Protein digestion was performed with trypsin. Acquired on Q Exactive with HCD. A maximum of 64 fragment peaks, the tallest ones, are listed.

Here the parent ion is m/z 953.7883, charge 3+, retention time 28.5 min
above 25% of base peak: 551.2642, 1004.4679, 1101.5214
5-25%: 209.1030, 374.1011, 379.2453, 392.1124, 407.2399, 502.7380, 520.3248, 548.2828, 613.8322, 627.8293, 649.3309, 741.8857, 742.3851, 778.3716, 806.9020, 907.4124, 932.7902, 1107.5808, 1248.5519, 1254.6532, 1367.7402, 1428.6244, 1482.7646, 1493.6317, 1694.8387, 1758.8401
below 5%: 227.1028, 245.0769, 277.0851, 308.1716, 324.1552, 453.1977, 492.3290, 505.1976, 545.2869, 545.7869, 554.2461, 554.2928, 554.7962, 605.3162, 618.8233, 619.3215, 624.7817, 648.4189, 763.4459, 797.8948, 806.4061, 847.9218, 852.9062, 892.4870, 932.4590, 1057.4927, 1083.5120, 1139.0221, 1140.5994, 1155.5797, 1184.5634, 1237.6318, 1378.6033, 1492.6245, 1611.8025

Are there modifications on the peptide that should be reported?
Yes, report oxidation on M15.

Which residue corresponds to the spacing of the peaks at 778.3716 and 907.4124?
The residue matching the gap of 129.0408 is glutamate (E), residue mass 129.0426.

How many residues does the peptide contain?
It contains 24 residues.

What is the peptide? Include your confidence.
VLGHLKDENTFLDEM[Oxidation]PPEETPFER - 0.99

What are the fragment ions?
548.2828 y4, 649.3309 y5, 778.3716 y6, 907.4124 y7, 1004.4679 y8, 502.7380 y8(2+), 1101.5214 y9, 551.2642 y9(2+), 1248.5519 y10, 624.7817 y10(2+), 1492.6245 y12, 407.2399 b4, 520.3248 b5, 648.4189 b6, 763.4459 b7, 892.4870 b8, 1107.5808 b10, 554.2928 b10(2+), 1254.6532 b11, 627.8293 b11(2+), 1367.7402 b12, 1482.7646 b13, 741.8857 b13(2+), 1611.8025 b14, 806.4061 b14(2+), 1758.8401 b15, 1083.5120 y9-H2O, 1184.5634 y10-CH4SO, 1428.6244 y12-CH4SO, 545.2869 b10-H2O(2+), 1237.6318 b11-NH3, 618.8233 b11-H2O(2+), 797.8948 b14-NH3(2+), 1694.8387 b15-CH4SO, 379.2453 a4, 492.3290 a5, 932.4590 prec-CH4SO(3+), 227.1028 internal PE, 245.0769 internal DE, 277.0851 internal EM[Oxidation], 308.1716 internal LGH, 324.1552 internal PPE, 374.1011 internal DEM[Oxidation]-H2O, 392.1124 internal DEM[Oxidation], 453.1977 internal PPEE, 505.1976 internal LDEM[Oxidation], 554.2461 internal PPEET, 545.7869 b10-H2O(2+) M+1, 554.7962 b10(2+) M+1, 619.3215 b11-H2O(2+) M+1, 742.3851 b13(2+) M+1, 806.9020 b14(2+) M+1, 1493.6317 y12 M+1

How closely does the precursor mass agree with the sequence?
Referenced to the computed m/z of 953.7884, the error is -0.1 ppm.

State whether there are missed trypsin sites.
Missed sites: 1, after K6.

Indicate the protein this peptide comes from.
Rubrerythrin diiron-binding domain-containing protein (COPRO5265_1139, B5Y9K0, Coprothermobacter proteolyticus), residues 57 to 80.